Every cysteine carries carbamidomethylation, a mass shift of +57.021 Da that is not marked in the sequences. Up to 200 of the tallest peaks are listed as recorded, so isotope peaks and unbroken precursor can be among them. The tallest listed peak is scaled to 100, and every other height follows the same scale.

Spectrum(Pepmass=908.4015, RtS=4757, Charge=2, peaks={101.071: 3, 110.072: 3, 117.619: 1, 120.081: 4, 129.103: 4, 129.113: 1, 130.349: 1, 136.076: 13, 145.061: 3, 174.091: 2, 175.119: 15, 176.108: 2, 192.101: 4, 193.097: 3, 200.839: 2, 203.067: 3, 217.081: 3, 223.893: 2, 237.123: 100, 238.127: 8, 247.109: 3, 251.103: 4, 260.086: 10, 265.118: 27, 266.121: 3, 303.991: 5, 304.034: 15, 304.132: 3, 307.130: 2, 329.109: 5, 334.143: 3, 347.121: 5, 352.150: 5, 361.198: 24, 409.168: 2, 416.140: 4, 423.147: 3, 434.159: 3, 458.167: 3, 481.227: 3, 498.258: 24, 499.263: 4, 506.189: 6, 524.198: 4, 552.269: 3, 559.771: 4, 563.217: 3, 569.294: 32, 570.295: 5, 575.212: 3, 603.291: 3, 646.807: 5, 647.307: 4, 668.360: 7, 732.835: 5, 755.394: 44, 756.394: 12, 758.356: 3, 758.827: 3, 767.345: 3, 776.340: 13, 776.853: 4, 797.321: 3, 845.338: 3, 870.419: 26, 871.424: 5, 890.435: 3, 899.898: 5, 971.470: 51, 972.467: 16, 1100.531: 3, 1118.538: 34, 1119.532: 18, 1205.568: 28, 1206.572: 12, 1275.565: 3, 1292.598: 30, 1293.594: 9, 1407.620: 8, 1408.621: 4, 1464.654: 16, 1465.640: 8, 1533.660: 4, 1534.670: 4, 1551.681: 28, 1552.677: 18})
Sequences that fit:
1. TYSGDSSFTDSVAHWR (confidence 99%)
Modifications: none
Theoretical neutral mass: 1814.7860 Da
Intensity explained: 89%
Cleavages seen: 14 of 15
Source protein: Pyruvate flavodoxin oxidoreductase subunit delta (porD, A0AAI8MLW5)
Position in protein: 35-50
Precursor neutral mass: 1814.788 Da
Residues whose order the peaks leave open: T1-Y2
Labelled peaks:
m/z 237.12: a2
m/z 971.47: y8
m/z 755.39: y6
m/z 1118.54: y9
m/z 569.29: y4
m/z 1292.60: y11
m/z 1551.68: y14
m/z 1205.57: y10
m/z 265.12: b2
m/z 870.42: y7
m/z 361.20: y2
m/z 498.26: y3
m/z 1552.68: y14 isotope
m/z 1119.53: y9 isotope
m/z 1464.65: y13
m/z 972.47: y8 isotope
m/z 175.12: y1
m/z 776.34: y14^2+
m/z 136.08: imm Y
m/z 1206.57: y10 isotope
m/z 756.39: y6 isotope
m/z 260.09: SGD internal
m/z 1293.59: y11 isotope
m/z 1407.62: y12
m/z 238.13: a2 isotope
m/z 668.36: y5
m/z 506.19: b5-H2O
m/z 732.84: y13^2+
m/z 570.30: y4 isotope
m/z 871.42: y7 isotope
m/z 352.15: b3
m/z 347.12: SGDS internal
m/z 646.81: y11^2+
m/z 899.90: p-NH3^2+
m/z 499.26: y3 isotope
m/z 647.31: y11^2+ isotope
m/z 1408.62: y12 isotope
m/z 1533.66: y14-H2O
m/z 251.10: YS internal
m/z 1534.67: y14-H2O isotope
m/z 120.08: imm F
m/z 559.77: y9^2+
m/z 524.20: b5
m/z 423.15: YSGD internal
m/z 481.23: y3-NH3
m/z 334.14: b3-H2O
m/z 1100.53: y9-H2O
m/z 110.07: imm H
m/z 266.12: b2 isotope
m/z 145.06: SG internal
m/z 1275.57: y11-NH3
m/z 247.11: b2-H2O
m/z 603.29: y10^2+
m/z 767.35: y14-H2O^2+
m/z 203.07: DS internal
m/z 552.27: y4-NH3
m/z 845.34: b8
m/z 217.08: TD internal
m/z 409.17: b4
m/z 129.11: imm R

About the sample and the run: The sample comes from Helicobacter cinaedi CCUG 18818 = ATCC BAA-847. Sample conditions: strain: ATCC BAA-847. Proteins were proteolysed with trypsin. These spectra were measured on Q Exactive HF.